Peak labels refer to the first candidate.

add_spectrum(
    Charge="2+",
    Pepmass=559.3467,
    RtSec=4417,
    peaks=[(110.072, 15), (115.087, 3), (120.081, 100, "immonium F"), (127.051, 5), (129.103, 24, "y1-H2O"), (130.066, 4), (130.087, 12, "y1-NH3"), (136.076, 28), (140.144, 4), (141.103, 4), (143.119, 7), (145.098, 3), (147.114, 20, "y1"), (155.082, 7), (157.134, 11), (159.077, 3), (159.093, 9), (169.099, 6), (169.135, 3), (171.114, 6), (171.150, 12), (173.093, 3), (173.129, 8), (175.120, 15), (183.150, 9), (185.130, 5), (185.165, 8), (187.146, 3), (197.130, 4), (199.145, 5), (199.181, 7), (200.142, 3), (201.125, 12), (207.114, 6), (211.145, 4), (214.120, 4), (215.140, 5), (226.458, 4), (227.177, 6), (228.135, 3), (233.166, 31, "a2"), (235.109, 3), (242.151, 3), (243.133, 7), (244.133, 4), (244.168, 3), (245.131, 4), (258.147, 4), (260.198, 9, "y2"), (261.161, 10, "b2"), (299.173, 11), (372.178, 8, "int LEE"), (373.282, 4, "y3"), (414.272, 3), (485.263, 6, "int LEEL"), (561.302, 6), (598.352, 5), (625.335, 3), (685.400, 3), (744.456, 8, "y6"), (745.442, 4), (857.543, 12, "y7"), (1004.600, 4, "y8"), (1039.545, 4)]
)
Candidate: LFLEELLLK
Assignment confidence: 99%
Mods: none | Elemental formula: C55H92N10O14 | Calculated monoisotopic mass: 1116.6794 Da | Explained intensity: 44% | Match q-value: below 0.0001 | Observed mass: 1116.679 Da | Residues whose order the peaks leave open: E4-L6

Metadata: Enzyme: trypsin. Method used for fragmentation: HCD.